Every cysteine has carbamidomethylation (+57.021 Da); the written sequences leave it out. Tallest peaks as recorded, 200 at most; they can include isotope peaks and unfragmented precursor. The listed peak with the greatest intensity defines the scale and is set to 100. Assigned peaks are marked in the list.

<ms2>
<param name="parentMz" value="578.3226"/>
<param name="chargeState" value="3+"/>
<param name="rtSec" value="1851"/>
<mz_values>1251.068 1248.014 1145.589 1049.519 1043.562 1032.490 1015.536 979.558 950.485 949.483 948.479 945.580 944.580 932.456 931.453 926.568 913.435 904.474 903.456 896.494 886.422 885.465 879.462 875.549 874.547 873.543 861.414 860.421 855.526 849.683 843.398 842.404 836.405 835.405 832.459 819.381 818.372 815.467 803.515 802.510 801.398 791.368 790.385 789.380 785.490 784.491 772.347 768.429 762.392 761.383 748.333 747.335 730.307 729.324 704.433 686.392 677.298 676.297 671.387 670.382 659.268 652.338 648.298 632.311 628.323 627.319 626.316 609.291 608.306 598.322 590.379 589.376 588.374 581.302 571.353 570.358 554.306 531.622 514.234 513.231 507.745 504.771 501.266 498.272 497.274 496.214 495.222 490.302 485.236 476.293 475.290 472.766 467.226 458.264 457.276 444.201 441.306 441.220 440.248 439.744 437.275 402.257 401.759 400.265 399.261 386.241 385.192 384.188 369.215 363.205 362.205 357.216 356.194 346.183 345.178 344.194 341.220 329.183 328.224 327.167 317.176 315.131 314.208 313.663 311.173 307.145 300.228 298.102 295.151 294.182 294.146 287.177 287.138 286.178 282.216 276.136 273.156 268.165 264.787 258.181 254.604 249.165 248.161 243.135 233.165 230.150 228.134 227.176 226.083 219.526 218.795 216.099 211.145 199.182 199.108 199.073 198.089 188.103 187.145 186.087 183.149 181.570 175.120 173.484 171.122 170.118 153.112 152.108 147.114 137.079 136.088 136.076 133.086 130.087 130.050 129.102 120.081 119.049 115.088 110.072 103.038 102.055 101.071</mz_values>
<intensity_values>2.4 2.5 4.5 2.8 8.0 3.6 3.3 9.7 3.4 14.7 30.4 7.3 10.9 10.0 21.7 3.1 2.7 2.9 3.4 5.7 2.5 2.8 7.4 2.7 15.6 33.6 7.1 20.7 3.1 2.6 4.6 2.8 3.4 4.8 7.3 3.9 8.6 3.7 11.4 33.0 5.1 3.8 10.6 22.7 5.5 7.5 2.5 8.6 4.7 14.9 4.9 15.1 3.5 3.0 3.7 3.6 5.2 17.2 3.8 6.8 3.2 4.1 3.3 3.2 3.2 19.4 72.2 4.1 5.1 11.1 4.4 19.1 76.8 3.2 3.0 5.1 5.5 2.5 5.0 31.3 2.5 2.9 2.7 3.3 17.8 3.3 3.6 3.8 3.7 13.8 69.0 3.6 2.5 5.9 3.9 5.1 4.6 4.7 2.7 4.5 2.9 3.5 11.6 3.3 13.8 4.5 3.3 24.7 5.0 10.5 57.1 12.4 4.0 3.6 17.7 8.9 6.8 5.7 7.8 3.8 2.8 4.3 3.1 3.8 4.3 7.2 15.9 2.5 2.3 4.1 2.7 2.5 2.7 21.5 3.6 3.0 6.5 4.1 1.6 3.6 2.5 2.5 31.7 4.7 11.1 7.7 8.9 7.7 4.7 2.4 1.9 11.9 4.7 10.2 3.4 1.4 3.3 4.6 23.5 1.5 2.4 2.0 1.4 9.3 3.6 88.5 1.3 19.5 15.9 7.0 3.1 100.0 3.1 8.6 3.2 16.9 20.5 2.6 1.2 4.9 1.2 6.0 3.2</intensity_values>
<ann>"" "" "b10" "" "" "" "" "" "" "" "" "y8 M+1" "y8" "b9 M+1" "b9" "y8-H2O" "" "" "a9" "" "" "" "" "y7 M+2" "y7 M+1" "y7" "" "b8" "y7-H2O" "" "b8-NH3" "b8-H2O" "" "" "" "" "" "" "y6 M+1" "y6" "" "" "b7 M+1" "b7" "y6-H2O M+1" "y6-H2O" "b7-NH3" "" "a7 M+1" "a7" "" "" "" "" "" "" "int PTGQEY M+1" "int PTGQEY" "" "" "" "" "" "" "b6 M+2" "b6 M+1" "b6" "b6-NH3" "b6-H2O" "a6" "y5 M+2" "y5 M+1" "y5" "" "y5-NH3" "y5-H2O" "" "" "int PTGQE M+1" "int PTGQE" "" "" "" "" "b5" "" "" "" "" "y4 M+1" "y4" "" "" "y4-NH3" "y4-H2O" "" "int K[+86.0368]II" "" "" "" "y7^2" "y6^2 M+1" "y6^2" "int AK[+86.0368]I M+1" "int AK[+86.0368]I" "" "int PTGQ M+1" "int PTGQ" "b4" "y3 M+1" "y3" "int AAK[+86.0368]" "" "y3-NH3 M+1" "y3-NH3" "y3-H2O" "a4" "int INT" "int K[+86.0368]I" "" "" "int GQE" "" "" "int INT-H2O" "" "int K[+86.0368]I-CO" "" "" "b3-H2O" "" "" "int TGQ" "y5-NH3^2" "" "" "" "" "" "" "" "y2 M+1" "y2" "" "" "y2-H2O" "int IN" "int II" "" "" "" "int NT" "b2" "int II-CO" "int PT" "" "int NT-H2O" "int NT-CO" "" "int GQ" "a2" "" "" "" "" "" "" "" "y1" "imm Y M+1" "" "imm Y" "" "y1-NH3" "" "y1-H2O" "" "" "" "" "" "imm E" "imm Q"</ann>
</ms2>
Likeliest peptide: IPTGQEYAAK[+86.0368]IINTK
Probability correct: 90%
Modified residues: hydroxyisobutyrylation on K10
Elemental formula: C78H129N19O25
Calculated mass: 1731.9407 Da
Matched intensity: 67%
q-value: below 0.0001
Taxon: Mus musculus

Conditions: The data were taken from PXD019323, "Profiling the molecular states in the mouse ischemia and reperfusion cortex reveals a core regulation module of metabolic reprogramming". The sample comes from Mus musculus. Enzyme used for proteolysis: trypsin. Run on Q Exactive Plus, fragmented with HCD.